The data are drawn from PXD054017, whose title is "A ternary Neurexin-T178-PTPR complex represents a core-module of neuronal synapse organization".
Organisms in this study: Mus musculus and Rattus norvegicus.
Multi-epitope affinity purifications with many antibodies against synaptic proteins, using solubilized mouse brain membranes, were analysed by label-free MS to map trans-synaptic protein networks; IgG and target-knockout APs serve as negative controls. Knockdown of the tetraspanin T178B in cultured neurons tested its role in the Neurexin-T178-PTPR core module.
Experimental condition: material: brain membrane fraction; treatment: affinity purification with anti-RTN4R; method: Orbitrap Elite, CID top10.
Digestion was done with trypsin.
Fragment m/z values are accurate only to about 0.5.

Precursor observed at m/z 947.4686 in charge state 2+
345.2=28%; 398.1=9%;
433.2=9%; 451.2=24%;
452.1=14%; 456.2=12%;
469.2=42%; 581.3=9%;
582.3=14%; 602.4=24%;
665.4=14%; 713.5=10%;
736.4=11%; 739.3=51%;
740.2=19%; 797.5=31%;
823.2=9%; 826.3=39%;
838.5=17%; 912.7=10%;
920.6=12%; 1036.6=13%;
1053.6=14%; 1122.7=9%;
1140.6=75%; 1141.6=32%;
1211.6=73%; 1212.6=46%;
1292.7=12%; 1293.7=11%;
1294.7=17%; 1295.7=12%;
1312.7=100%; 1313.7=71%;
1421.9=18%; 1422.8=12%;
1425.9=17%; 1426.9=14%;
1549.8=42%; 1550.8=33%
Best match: [Formyl]-SQGPALTASQSVHEQPTK - 0.85
Modifications: formylation on the N-terminus | Error: -0.1 ppm | Share of listed intensity explained: 93% | Bond coverage: 13 of 17 | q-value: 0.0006 | Precursor neutral mass: 1892.923 Da
Assignments:
345.2=28% = y3+; 398.1=9% = b4+;
433.2=9% = ?; 451.2=24% = b5-H2O+;
452.1=14% = ?; 456.2=12% = y4-NH3+;
469.2=42% = b5+; 581.3=9% = ?;
582.3=14% = b6+; 602.4=24% = y5+;
665.4=14% = b7-H2O+; 713.5=10% = y13++;
736.4=11% = b8-H2O+; 739.3=51% = y6+;
740.2=19% = y6+ 13C; 797.5=31% = y15++;
823.2=9% = ?; 826.3=39% = y16++;
838.5=17% = y7+; 912.7=10% = ?;
920.6=12% = ?; 1036.6=13% = y9-NH3+;
1053.6=14% = y9+; 1122.7=9% = y10-H2O+;
1140.6=75% = y10+; 1141.6=32% = y10+ 13C;
1211.6=73% = y11+; 1212.6=46% = y11+ 13C;
1292.7=12% = b13+; 1293.7=11% = b13+ 13C;
1294.7=17% = y12-H2O+; 1295.7=12% = ?;
1312.7=100% = y12+; 1313.7=71% = y12+ 13C;
1421.9=18% = b14+; 1422.8=12% = b14+ 13C;
1425.9=17% = y13+; 1426.9=14% = y13+ 13C;
1549.8=42% = b15+; 1550.8=33% = b15+ 13C